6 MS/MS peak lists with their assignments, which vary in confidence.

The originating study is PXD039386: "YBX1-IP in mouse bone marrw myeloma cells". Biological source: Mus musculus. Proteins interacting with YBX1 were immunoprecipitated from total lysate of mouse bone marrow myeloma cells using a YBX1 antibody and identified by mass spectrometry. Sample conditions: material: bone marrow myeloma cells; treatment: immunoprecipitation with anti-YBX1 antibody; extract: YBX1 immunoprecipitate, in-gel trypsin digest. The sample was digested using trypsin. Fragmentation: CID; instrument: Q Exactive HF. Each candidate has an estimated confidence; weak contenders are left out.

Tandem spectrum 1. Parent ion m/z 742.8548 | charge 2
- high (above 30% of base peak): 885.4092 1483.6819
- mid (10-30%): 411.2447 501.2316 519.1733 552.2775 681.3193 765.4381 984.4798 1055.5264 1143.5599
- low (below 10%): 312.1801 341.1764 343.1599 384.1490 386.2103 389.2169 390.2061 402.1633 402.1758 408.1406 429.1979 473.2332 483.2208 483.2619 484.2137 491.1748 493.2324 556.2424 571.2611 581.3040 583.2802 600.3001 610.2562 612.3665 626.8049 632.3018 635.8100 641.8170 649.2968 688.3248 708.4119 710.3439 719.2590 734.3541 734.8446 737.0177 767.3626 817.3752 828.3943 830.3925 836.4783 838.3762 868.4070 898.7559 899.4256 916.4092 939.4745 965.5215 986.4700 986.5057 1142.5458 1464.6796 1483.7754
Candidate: unassigned

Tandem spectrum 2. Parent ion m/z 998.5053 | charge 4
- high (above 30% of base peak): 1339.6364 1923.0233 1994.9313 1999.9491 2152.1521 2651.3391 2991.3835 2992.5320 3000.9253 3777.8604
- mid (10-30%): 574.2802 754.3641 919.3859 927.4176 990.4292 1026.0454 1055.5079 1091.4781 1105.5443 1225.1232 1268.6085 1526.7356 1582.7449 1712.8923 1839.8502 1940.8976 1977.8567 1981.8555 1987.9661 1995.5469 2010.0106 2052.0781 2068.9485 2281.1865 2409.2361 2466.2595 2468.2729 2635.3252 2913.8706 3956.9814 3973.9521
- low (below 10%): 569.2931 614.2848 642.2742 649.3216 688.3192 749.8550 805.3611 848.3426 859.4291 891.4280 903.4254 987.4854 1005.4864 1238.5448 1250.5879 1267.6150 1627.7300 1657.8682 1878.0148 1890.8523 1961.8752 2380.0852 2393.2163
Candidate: no confident match

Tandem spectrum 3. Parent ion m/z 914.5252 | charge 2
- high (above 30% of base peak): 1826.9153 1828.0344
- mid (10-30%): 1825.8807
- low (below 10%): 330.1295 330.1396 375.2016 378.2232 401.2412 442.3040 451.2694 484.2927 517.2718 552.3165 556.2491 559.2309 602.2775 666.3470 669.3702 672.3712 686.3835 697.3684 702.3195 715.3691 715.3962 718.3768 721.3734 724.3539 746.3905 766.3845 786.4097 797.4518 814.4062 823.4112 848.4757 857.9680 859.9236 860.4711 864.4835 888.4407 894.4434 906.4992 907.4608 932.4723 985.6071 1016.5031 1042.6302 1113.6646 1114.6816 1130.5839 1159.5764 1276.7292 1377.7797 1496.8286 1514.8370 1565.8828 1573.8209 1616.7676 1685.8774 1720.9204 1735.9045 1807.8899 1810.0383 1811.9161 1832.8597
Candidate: SLLHTYAGPSLLVLSTR (highly likely)
Termini: one end was not made by the enzyme
Peak assignments:
mz,ion
451.2694,b4
552.3165,b5
697.3684,b6-H2O
786.4097,b7
985.6071,y9
1042.6302,y10
1113.6646,y11
1276.7292,y12
1377.7797,y13
1496.8286,y14-H2O
1514.8370,y14
1828.0344,parent

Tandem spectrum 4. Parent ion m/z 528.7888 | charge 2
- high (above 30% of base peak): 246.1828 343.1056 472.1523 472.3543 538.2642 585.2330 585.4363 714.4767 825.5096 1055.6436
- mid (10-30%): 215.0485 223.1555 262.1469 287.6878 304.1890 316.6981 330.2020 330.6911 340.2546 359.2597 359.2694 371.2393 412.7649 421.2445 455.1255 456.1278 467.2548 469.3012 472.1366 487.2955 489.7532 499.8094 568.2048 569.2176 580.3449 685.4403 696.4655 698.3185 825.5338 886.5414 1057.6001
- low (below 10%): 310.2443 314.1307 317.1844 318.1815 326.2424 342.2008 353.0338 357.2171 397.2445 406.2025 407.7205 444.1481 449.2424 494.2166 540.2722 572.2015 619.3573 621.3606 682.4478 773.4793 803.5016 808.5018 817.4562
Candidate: C(+39.99)AQELLLVK (more likely than not)
Peak assignments:
mz,ion
215.0485,b2
246.1828,y2
326.2424,internal LLV
343.1056,b3
359.2694,y3
412.7649,y7-H2O++
455.1255,b4-NH3
469.3012,internal ELLL
472.1523,b4
472.3543,y4
568.2048,b5-NH3
585.2330,b5
585.4363,y5
696.4655,y6-H2O
698.3185,b6
714.4767,y6
825.5096,y7-NH3

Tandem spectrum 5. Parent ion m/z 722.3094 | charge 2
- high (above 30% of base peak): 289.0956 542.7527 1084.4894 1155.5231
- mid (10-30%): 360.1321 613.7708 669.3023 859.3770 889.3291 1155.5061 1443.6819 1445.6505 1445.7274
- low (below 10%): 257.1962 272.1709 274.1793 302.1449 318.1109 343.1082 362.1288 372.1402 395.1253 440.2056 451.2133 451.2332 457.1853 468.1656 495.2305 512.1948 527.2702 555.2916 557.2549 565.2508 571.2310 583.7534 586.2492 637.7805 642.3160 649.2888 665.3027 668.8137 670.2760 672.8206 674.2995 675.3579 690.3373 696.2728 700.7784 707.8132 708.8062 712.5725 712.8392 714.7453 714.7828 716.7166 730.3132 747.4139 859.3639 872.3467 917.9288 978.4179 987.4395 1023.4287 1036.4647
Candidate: (+43.01)-NMAPGAGC(+57.02)SPGEPR (highly likely)
Peak assignments:
mz,ion
272.1709,y2
289.0956,b2
343.1082,b3-NH3
360.1321,b3
457.1853,b4
542.7527,y11++
555.2916,y5
642.3160,y6
859.3770,y8
889.3291,b9
987.4395,y10
1084.4894,y11
1155.5231,y12

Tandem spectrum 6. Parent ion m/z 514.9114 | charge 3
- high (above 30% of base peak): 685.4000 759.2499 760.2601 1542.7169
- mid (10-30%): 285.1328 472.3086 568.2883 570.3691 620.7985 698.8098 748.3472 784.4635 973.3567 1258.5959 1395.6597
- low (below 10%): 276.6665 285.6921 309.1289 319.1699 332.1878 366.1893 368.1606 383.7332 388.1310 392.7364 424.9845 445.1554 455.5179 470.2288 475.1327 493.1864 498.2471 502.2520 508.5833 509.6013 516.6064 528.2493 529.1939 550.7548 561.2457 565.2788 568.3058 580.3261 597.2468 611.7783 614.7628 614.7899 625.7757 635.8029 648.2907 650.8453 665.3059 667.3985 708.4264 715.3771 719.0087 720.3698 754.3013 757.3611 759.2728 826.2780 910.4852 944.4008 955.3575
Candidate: FHEDDDVDVRPAK (almost certain)
Termini: one end was not made by the enzyme
Peak assignments:
mz,ion
285.1328,b2
285.6921,y5++
383.7332,y7-H2O++
392.7364,y7++
445.1554,internal DDDV
475.1327,internal EDDD
529.1939,b4
565.2788,y10++
570.3691,y5
614.7628,b10++
620.7985,y11-H2O++
667.3985,y6-H2O
685.4000,y6
698.8098,b12++
759.2499,b6
784.4635,y7
955.3575,b8-H2O
973.3567,b8
1258.5959,y11
1395.6597,y12
1542.7169,parent